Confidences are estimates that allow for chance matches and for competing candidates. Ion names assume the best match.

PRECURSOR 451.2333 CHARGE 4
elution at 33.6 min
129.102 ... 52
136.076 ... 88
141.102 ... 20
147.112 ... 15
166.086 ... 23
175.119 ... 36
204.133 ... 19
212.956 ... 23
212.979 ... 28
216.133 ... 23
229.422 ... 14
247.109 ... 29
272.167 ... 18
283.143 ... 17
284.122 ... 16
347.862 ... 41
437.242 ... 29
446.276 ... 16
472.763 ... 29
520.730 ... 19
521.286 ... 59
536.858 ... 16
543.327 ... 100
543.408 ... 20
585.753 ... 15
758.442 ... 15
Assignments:
ion	m/z
y1	175.119
y4	446.276
y5	543.327
y5++	272.167
y7	758.442
y8++	437.242
y9++	472.763
y10++	521.286
y10+++	347.862
b2	247.109
int. SK	216.133
int. PAD	284.122
Peptide matches:
1) VM[+15.9949]LGETNPADSKPGTIR: 99%
Mods: oxidation on M2 | Molecular formula: C75H128N22O27S | Mass error: +0.1 ppm | Matched intensity: 53% | Cleavages seen: 8 of 16 | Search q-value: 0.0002 | Measured neutral mass: 1800.904 Da | Stretches of unproven order: V1-M2, L3-N7, S11-K12, G14-I16

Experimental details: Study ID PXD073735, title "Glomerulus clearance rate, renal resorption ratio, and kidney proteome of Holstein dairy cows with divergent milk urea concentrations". In terms of species, the sample is from Bos taurus. Recorded for this sample: strain: German Holstein; material: kidney cortex and medulla; medium: total mixed ration, 15% crude protein. Protease for the digest: trypsin. What were the spectra measured on? Q Exactive HF.